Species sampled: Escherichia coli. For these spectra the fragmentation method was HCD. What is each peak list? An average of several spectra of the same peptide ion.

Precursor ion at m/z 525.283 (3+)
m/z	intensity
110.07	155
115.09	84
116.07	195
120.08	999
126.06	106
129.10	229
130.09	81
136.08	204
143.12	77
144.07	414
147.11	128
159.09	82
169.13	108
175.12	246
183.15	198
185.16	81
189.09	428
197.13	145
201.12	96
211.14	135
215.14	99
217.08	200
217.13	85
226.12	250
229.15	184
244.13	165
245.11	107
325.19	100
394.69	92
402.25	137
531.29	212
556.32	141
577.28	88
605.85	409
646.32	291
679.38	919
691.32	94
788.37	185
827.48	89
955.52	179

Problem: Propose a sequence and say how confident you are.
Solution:
1) DTFVRPLVDELNR	confident

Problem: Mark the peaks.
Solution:
* 120.08 = imm(F)
* 679.38 = y11++
* 189.09 = a2
* 605.85 = y10++
* 646.32 = y5
* 175.12 = y1
* 531.29 = y4
* 217.08 = b2
* 183.15 = int PL-CO
* 955.52 = y8
* 556.32 = y9++
* 402.25 = y3
* 211.14 = int PL